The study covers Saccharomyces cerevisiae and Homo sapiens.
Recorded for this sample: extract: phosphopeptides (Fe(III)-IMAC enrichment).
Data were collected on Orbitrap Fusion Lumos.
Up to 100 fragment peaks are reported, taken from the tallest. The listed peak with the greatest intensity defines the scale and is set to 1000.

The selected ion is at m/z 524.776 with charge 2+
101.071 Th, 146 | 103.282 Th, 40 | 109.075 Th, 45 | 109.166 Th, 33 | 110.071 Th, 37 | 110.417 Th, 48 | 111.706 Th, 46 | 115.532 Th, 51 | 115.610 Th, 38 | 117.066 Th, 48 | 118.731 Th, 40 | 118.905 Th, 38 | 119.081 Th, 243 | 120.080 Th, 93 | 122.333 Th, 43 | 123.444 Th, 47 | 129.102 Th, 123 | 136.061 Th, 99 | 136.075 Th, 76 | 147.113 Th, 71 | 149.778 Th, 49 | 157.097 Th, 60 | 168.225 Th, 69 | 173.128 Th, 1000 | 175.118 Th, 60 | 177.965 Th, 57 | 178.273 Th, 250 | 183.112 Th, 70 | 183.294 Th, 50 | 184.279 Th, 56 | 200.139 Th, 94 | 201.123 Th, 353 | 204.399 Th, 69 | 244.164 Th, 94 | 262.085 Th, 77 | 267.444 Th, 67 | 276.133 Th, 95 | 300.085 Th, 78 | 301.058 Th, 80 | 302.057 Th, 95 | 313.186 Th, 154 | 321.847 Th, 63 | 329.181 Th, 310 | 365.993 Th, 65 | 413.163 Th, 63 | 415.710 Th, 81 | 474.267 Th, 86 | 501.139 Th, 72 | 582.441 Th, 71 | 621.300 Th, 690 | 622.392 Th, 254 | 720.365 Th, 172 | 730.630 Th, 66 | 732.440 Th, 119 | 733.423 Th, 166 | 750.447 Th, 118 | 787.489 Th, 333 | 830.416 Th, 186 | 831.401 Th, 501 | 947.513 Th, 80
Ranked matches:
#1 SIQVPLS[Phospho]PK, high
PTMs: phosphorylation on S7
Molecular formula: C44H78N11O16P
Theoretical neutral mass: 1047.5366 Da
Matched intensity: 55%
Observed mass: 1047.537 Da
Residues whose order the peaks leave open: S1-I2, P5-S7
Peak identities: Imm-Q = 101.071; y1-H2O = 129.102; y1 = 147.113; a2 = 173.128; b2-H2O = 183.112; b2 = 201.123; y2 = 244.164; y3-H3PO4 = 313.186; b3 = 329.181; y7-H2O++ = 415.710; y5 = 621.300; y6-H3PO4 = 622.392; y6 = 720.365; y7-H3PO4 = 750.447; y7-H2O = 830.416; y7-NH3 = 831.401